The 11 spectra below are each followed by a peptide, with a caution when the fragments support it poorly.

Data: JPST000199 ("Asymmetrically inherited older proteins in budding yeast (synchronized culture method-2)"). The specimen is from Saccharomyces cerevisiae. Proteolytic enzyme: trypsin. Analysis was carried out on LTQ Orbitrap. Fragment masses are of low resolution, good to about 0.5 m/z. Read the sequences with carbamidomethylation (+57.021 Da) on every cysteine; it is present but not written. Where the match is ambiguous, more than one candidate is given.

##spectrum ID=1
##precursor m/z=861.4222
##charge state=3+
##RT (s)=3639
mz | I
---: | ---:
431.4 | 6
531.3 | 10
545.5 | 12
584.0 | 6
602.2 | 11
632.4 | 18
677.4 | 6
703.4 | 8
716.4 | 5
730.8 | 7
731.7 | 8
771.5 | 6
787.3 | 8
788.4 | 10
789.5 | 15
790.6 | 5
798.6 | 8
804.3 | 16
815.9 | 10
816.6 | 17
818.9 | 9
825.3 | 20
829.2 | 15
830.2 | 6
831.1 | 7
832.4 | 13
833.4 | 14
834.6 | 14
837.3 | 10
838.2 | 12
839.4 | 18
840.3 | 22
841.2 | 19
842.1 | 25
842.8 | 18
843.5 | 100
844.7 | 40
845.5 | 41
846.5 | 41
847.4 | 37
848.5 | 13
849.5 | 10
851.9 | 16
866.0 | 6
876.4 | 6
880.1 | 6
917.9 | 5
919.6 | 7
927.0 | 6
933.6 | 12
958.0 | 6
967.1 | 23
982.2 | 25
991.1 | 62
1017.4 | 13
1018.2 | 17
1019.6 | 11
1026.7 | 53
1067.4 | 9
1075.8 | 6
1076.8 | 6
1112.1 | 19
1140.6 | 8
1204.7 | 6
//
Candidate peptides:
  AVSSSVAPTTSSVSTSTVETASNAGQR, probability 0.90
Protein: Temperature shock-inducible protein 1 (TIP1, P27654); Protein's organism: Saccharomyces cerevisiae; Observed mass: 2581.245 Da; Order not fixed by the main ion series: A1-V6, P8-V18
Identified fragments: y4 at 431.4 | b6 at 531.3 | y5 at 545.5 | b7 at 602.2 | y6 at 632.4 | y7 at 703.4 | b16-H2O²⁺ at 716.4 | y8-NH3 at 787.3 | y8 at 804.3 | b18-H2O²⁺ at 816.6 | b18²⁺ at 825.3 | y19-H2O²⁺ or y9 at 933.6 | b21-H2O²⁺ at 967.1 | y20²⁺ at 991.1 | b22²⁺ at 1019.6 | y21²⁺ at 1026.7 | b24²⁺ at 1112.1 | b25²⁺ at 1140.6 | b26²⁺ at 1204.7

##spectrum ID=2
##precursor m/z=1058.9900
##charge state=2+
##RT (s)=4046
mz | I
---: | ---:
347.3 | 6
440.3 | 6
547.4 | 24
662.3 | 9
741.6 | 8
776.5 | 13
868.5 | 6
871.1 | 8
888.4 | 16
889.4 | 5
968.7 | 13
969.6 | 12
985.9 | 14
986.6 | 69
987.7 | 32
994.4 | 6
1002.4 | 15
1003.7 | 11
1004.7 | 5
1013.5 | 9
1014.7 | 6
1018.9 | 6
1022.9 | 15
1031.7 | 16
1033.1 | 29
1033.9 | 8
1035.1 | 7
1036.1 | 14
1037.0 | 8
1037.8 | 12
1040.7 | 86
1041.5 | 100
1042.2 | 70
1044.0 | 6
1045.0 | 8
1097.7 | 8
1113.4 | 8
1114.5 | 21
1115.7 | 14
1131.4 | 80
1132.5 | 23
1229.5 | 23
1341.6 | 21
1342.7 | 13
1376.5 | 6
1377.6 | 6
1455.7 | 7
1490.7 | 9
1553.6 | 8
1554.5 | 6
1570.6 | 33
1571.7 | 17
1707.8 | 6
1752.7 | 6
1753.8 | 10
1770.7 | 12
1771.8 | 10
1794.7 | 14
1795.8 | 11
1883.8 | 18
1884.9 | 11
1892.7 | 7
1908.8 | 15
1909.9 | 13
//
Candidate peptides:
  HANSGCNFNEPINDSIISK, probability 0.99
Protein: Histone deacetylase HDA1 (HDA1, P53973); Protein's organism: Saccharomyces cerevisiae; Observed mass: 2115.965 Da; Order not fixed by the main ion series: H1-A2, G5-C6, P11-I12, S15-I16
Identified fragments: y3 at 347.3 | y5 at 547.4 | y6 at 662.3 | y7 at 776.5 | b8-NH3 at 871.1 | b8 at 888.4 | b18²⁺ at 985.9 | y9 at 986.6 | y9+i at 987.7 | b9 at 1002.4 | y10-H2O at 1097.7 | b10-H2O at 1113.4 | b10-NH3 at 1114.5 | b10 at 1131.4 | b10+i at 1132.5 | y11 at 1229.5 | b12 at 1341.6 | b12+i at 1342.7 | y12 at 1376.5 | b13 at 1455.7 | y13 at 1490.7 | b14-NH3 at 1553.6 | b14-NH3+i at 1554.5 | b14 at 1570.6 | b14+i at 1571.7 | y15 at 1707.8 | b16-H2O at 1752.7 | b16-NH3 at 1753.8 | b16 at 1770.7 | b16+i at 1771.8 | y16 at 1794.7 | y16+i at 1795.8 | b17 at 1883.8 | b17+i at 1884.9 | y17 at 1908.8 | y17+i at 1909.9

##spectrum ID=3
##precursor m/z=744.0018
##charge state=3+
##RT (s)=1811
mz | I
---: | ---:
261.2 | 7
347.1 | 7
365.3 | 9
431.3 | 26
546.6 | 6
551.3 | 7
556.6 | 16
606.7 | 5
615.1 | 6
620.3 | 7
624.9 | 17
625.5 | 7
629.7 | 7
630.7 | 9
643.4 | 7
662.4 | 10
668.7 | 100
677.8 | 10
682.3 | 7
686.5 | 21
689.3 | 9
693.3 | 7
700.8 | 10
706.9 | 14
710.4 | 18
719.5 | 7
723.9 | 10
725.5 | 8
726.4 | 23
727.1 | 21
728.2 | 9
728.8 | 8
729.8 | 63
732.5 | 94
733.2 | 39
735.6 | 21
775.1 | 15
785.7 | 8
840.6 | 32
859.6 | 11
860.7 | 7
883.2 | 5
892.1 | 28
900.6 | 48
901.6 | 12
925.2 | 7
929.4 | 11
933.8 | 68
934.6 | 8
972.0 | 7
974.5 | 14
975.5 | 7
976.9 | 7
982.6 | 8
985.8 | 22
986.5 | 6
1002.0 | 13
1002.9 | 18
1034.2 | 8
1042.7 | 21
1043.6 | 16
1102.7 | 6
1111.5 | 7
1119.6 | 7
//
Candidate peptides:
  INHWMYHHHDDTPDGINK, probability 0.99
Protein: 3',5'-cyclic-nucleotide phosphodiesterase 2 (PDE2, P06776); Protein's organism: Saccharomyces cerevisiae; Observed mass: 2228.984 Da; Order not fixed by the main ion series: I1-N2, D11-T12, P13-D14
Identified fragments: y2 at 261.2 | b3-H2O at 347.1 | b3 at 365.3 | y4 at 431.3 | b4 at 551.3 | y11²⁺ at 624.9 | y6 at 643.4 | y16³⁺ at 668.7 | b5 at 682.3 | b10²⁺ at 686.5 | y12²⁺ at 693.3 | y7-H2O at 726.4 | y13²⁺ at 775.1 | y14²⁺ at 840.6 | y8 at 859.6 | y8+i at 860.7 | b14²⁺ at 900.6 | b15²⁺ at 929.4 | y15²⁺ at 933.8 | y9 at 974.5 | y9+i at 975.5 | b7 at 982.6 | b16²⁺ at 985.8 | y16²⁺ at 1002.0 | b17²⁺ at 1042.7 | y10 at 1111.5 | b8 at 1119.6

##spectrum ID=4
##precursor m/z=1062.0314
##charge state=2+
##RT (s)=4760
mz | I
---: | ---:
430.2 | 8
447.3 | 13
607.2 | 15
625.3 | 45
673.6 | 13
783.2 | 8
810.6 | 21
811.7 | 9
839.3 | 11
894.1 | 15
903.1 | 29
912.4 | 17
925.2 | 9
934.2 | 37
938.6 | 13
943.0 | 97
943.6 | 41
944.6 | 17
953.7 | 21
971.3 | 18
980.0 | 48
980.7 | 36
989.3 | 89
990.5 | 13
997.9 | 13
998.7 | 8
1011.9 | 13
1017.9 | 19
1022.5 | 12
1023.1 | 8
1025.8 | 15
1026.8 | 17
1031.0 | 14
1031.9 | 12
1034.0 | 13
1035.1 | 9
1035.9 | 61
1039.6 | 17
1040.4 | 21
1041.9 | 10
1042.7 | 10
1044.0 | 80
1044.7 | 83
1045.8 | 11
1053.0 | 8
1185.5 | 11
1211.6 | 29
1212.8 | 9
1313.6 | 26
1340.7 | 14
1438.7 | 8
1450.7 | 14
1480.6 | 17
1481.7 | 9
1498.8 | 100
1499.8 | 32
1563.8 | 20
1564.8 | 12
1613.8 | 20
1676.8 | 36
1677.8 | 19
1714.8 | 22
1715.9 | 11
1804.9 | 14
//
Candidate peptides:
  THGLTDGTECLQHLIQTAK, probability 0.99
Protein: Myosin-2 (MYO2, P19524); Protein's organism: Saccharomyces cerevisiae; Observed mass: 2122.048 Da; Order not fixed by the main ion series: T1-H2, G3-L4, G7-T8, C10-L11
Identified fragments: y4-NH3 at 430.2 | y4 at 447.3 | b6-H2O at 607.2 | b6 at 625.3 | y7 at 810.6 | y7+i at 811.7 | b16²⁺ at 903.1 | b9 at 912.4 | y17-H2O²⁺ at 934.2 | y8 at 938.6 | y17²⁺ at 943.0 | b17²⁺ at 953.7 | b18²⁺ at 989.3 | p-H2O²⁺ at 1053.0 | b11 at 1185.5 | y10 at 1211.6 | y10+i at 1212.8 | b12 at 1313.6 | y11 at 1340.7 | b13 at 1450.7 | y13 at 1498.8 | y13+i at 1499.8 | b14 at 1563.8 | b14+i at 1564.8 | y14 at 1613.8 | b15 at 1676.8 | b15+i at 1677.8 | y15 at 1714.8 | y15+i at 1715.9 | b16 at 1804.9

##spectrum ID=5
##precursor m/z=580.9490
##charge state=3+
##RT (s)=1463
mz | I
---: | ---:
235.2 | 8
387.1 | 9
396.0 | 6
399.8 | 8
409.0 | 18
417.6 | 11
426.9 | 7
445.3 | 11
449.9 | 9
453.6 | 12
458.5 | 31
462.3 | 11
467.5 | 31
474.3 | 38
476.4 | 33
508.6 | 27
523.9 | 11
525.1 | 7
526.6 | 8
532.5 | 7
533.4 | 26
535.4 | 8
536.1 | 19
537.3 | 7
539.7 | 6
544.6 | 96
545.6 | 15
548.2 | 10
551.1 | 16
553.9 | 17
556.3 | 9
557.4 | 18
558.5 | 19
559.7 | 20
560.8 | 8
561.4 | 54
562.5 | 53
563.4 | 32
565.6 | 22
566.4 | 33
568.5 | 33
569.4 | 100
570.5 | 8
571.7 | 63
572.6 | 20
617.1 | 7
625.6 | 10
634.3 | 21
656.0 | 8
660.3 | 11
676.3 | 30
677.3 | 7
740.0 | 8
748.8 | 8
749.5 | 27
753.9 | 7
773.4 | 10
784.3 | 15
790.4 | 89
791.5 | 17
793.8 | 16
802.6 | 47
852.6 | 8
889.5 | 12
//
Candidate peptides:
  HPKPFASSVNDSPSDR, probability 0.99
Protein: CCR4-NOT transcriptional complex subunit CAF120 (CAF120, P53836); Protein's organism: Saccharomyces cerevisiae; Observed mass: 1739.825 Da; Order not fixed by the main ion series: K3-A6, P13-D15
Identified fragments: b2 at 235.2 | y7²⁺ at 396.0 | b8²⁺ at 426.9 | y8²⁺ at 445.3 | b9-H2O²⁺ at 467.5 | y4 at 474.3 | b9²⁺ at 476.4 | y10²⁺ at 532.5 | b10²⁺ at 533.4 | y15³⁺ at 535.4 | y5 at 561.4 | b12²⁺ at 634.3 | y6 at 676.3 | y6+i at 677.3 | y14²⁺ at 753.9 | y7-NH3 at 773.4 | b15²⁺ at 784.3 | y7 at 790.4 | y7+i at 791.5 | y15²⁺ at 802.6 | b8 at 852.6 | y8 at 889.5

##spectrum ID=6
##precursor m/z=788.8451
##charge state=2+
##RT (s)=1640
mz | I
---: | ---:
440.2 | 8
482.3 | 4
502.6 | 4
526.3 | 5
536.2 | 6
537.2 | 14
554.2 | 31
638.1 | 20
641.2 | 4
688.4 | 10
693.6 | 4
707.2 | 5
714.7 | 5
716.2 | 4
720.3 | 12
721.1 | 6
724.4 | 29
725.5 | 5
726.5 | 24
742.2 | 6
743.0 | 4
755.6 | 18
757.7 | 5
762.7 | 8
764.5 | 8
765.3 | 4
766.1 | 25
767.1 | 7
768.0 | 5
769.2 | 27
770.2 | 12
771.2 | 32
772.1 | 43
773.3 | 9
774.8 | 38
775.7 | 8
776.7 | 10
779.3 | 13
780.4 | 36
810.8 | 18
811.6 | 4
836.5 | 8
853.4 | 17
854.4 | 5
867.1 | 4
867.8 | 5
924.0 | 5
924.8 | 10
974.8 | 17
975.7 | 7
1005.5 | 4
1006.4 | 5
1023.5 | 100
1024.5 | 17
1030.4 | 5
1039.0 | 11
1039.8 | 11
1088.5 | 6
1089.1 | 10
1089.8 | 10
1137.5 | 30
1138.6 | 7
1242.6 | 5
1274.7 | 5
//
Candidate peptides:
  NSTHNPSDNQFGMK, probability 0.99
Protein: Regulator of Ty1 transposition protein 103 (RTT103, Q05543); Protein's organism: Saccharomyces cerevisiae; Observed mass: 1575.676 Da; Order not fixed by the main ion series: N1-S2, P6-D8, N9-Q10, G12-K14
Identified fragments: b4 at 440.2 | y4 at 482.3 | a5 at 526.3 | b5-H2O at 536.2 | b5-NH3 at 537.2 | b5 at 554.2 | y11²⁺ at 638.1 | y12²⁺ at 688.4 | b7-H2O at 720.3 | b7-H2O+i at 721.1 | y6 at 724.4 | y6+i at 725.5 | b8 at 853.4 | b8+i at 854.4 | y9-H2O at 1005.5 | y9-NH3 at 1006.4 | y9 at 1023.5 | y9+i at 1024.5 | y10 at 1137.5 | y10+i at 1138.6 | b11 at 1242.6 | y11 at 1274.7

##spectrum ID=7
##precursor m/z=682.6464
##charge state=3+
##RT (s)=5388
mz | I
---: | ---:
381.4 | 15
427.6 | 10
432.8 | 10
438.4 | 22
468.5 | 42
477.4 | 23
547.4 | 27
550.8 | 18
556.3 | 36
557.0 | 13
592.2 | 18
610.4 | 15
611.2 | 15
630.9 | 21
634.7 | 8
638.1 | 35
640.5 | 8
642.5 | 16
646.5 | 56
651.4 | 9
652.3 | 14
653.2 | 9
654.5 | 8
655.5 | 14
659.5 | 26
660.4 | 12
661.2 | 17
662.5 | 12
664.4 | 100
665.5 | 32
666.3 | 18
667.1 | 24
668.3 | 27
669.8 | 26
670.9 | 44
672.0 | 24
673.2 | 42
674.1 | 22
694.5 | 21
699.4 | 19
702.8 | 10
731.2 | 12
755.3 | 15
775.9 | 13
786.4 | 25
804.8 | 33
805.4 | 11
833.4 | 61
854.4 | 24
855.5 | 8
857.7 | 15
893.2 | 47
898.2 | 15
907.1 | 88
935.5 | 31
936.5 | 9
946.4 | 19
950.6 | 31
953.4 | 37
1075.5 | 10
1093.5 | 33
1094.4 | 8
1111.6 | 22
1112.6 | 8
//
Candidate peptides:
  HMVSANDVVFCSGGFGFSK, probability 0.99
Protein: Fumarate reductase 1 (FRD1, P32614); Protein's organism: Saccharomyces cerevisiae; Observed mass: 2044.917 Da; Order not fixed by the main ion series: H1-N6, G14-F15
Identified fragments: y3 at 381.4 | y4 at 438.4 | b9-H2O²⁺ at 468.5 | b9²⁺ at 477.4 | y10²⁺ at 547.4 | b10²⁺ at 550.8 | b11²⁺ at 630.9 | b6 at 640.5 | y6 at 642.5 | y12²⁺ at 646.5 | y7 at 699.4 | b13²⁺ at 702.8 | b7 at 755.3 | y8 at 786.4 | b15²⁺ at 804.8 | b16²⁺ at 833.4 | b8 at 854.4 | b8+i at 855.5 | b17²⁺ at 907.1 | y9 at 946.4 | b18²⁺ at 950.6 | b9 at 953.4 | y10 at 1093.5 | y10+i at 1094.4

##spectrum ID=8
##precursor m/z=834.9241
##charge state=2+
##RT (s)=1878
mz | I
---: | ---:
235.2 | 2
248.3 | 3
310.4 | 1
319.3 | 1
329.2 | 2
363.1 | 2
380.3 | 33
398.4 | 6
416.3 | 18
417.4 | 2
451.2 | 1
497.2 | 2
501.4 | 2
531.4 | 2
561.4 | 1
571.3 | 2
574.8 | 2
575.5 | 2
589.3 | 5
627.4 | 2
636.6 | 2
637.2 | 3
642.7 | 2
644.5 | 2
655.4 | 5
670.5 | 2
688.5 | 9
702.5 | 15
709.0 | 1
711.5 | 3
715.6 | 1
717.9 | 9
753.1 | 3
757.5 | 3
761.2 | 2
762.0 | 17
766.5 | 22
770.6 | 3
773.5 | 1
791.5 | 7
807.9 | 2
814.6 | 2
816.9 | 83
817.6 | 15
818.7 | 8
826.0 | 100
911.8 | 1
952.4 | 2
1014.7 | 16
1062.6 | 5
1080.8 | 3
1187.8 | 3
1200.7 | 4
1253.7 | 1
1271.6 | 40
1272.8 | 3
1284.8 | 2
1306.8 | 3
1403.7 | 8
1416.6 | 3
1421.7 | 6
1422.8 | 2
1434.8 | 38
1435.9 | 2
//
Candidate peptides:
  HPYAWPVTKPEDTK, probability 0.99
Protein: Glucose-6-phosphate 1-dehydrogenase (ZWF1, P11412); Protein's organism: Saccharomyces cerevisiae; Observed mass: 1667.834 Da; Order not fixed by the main ion series: P6-K9, P10-E11
Identified fragments: b2 at 235.2 | y2 at 248.3 | b3-H2O at 380.3 | b3 at 398.4 | y5-H2O at 571.3 | y5 at 589.3 | a5 at 627.4 | b5-H2O at 637.2 | b5 at 655.4 | b12-H2O²⁺ at 702.5 | b12²⁺ at 711.5 | y12²⁺ at 717.9 | y13-H2O²⁺ at 757.5 | b13²⁺ at 762.0 | y13²⁺ at 766.5 | p-H2O²⁺ at 826.0 | y9 at 1014.7 | b9-H2O at 1062.6 | b9 at 1080.8 | y10 at 1200.7 | y11 at 1271.6 | b11 at 1306.8 | b12-H2O at 1403.7 | b12 at 1421.7 | b12+i at 1422.8 | y12 at 1434.8 | y12+i at 1435.9

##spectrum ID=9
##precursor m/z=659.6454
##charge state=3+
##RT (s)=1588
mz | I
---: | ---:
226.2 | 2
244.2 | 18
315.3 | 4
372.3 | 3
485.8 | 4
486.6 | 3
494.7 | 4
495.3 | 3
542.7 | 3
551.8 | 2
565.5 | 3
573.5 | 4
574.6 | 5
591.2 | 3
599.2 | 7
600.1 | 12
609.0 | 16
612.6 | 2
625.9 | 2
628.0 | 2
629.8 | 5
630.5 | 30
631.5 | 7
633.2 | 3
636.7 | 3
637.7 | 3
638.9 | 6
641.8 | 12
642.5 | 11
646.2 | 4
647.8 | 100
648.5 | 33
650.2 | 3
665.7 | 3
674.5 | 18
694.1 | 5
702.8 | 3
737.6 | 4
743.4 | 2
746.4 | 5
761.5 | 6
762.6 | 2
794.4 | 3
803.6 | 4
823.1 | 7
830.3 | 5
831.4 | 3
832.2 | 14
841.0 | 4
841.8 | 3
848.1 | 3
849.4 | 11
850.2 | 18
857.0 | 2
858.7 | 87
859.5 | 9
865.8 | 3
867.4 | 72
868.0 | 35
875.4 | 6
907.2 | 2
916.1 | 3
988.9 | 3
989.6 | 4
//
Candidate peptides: unknown
Observed mass: 1975.914 Da

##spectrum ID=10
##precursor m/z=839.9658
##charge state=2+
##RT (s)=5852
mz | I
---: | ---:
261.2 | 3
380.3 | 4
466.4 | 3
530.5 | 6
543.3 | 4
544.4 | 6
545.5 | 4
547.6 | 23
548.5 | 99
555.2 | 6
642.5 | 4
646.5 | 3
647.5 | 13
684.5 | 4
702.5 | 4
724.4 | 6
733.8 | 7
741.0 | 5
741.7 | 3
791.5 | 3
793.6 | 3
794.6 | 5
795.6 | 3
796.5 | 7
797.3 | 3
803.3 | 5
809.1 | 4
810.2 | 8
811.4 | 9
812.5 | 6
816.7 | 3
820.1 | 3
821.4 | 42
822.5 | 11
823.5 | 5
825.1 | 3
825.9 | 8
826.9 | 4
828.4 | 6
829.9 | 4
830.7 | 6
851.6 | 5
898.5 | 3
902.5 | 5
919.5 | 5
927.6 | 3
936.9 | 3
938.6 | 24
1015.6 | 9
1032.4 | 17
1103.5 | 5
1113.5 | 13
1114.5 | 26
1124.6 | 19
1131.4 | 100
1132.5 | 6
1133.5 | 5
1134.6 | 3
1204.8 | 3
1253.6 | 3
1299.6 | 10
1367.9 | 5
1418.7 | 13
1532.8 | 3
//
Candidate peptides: no reliable match
Observed mass: 1677.917 Da

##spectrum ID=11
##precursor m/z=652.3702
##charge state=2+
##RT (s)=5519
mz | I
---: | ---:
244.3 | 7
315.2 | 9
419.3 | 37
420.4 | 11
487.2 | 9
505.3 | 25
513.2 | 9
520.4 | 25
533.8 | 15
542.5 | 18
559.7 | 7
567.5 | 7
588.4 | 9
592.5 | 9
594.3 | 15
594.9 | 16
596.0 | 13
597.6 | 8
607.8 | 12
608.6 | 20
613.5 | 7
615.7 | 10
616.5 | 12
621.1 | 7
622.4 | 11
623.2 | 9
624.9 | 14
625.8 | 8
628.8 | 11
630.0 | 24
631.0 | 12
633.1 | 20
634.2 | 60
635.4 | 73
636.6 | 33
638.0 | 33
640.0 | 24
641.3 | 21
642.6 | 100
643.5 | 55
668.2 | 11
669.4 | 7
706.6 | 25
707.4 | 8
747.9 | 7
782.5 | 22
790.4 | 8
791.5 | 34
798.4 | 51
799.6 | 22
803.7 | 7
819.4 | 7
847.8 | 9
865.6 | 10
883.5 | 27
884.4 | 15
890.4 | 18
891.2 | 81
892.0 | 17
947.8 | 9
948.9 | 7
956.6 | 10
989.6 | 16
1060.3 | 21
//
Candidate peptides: unidentified
Observed mass: 1302.726 Da